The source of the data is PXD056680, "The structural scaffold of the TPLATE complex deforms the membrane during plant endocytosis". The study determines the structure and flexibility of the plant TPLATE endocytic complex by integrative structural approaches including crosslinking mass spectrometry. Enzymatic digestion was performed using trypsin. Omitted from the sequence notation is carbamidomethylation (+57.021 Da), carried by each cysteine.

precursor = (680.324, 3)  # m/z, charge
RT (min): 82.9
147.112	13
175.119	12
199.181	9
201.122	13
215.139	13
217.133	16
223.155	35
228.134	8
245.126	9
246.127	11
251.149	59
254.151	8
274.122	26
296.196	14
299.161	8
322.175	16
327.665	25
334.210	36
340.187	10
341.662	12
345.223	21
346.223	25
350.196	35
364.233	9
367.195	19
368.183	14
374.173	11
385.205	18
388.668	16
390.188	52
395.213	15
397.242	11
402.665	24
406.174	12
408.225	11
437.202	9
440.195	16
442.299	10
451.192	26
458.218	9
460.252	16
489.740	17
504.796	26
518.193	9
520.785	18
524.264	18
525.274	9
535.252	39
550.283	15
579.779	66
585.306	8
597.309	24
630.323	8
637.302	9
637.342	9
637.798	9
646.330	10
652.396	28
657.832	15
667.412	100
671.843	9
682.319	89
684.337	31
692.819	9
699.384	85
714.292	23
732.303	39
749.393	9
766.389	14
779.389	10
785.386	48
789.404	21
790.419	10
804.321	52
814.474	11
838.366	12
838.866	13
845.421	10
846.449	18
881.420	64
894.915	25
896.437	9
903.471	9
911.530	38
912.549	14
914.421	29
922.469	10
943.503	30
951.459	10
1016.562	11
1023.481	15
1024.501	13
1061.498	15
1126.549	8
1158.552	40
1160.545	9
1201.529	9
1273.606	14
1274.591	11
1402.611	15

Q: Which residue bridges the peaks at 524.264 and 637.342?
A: The interval measures 113.078 and matches leucine or isoleucine (L/I), residue mass 113.084.

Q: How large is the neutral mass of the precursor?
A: Neutral mass = 3 × (m/z − 1.00728) = 2037.950 Da.

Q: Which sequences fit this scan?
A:
1. HLICIEDPFETSHDLGR [0.99]

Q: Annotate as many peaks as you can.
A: y1 (175.119), y3 (345.223), y4 (460.252), y5 (597.309), y5(2+) (299.161), y6 (684.337), y7 (785.386), y8 (914.421), y9 (1061.498), y10 (1158.552), y10(2+) (579.779), y11(2+) (637.302), y12 (1402.611), y14(2+) (838.366), y15(2+) (894.915), y16(2+) (951.459), b2 (251.149), b3 (364.233), b4 (524.264), b5 (637.342), b6 (766.389), b7 (881.420), b8(2+) (489.740), y8-H2O (896.437), y12-H2O(2+) (692.819), b3-H2O (346.223), b14-H2O(2+) (838.866), a2 (223.155), int(PFE) (374.173), int(CIED) (518.193), y11(2+) M+1 (637.798)

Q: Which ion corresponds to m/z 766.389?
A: m/z 766.389 = b6; the first 6 residues (HLICIE), charge 1+.

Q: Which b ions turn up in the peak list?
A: b2, b3, b4, b5, b6, b7 and b8.

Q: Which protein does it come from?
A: UTP:RNA uridylyltransferase 1 (URT1, O64642), residues 702 to 718 (other genes whose proteins hold it: 3).